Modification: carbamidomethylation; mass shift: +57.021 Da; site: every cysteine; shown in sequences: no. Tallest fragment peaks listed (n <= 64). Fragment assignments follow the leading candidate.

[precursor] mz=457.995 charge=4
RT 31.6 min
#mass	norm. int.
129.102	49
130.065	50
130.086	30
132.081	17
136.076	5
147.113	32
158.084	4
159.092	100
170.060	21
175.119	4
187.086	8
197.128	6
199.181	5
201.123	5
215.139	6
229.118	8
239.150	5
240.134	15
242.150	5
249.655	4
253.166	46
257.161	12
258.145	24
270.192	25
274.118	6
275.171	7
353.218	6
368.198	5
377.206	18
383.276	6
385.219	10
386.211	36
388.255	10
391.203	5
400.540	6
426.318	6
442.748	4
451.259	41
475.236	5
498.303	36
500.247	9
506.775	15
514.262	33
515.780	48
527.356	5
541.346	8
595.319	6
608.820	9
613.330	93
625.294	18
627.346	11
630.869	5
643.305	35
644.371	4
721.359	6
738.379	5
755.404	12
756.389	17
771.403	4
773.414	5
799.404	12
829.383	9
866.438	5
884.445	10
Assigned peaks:
  129.102 y1-18
  130.086 y1-17
  147.113 y1
  159.092 immonium W
  201.123 internal-LD-28
  229.118 internal-LD
  242.150 internal-IQ
  249.655 b4^2
  253.166 b2-17
  257.161 y2-18
  258.145 y2-17
  270.192 b2
  275.171 y2
  383.276 b3
  385.219 internal-RLD
  388.255 y3
  391.203 b6-18^2
  442.748 y7-17^2
  451.259 y7^2
  498.303 b4
  500.247 internal-RLDD
  506.775 y8-18^2
  514.262 internal-LRED
  515.780 y8^2
  595.319 b5-18
  608.820 y9^2
  613.330 b5
  721.359 b11^2
  771.403 y6-17
  799.404 b6
ID: LRLDDWELREDIQK 99%
Mods: none | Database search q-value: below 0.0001 | Source protein: Enoyl-[acyl-carrier-protein] reductase [NADH] (fabV, B6EHQ2) | Residues the ladder does not order: L1-R2, L8-D11

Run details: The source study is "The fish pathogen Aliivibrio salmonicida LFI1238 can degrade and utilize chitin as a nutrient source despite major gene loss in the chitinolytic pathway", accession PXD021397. The biological material was derived from Aliivibrio salmonicida LFI1238. The sample: strain: LFI1238; medium: minimal medium with 1% beta-chitin as sole carbon source; time: mid-exponential phase. Digest: trypsin. The instrument in this experiment was Q Exactive; ions were fragmented by HCD.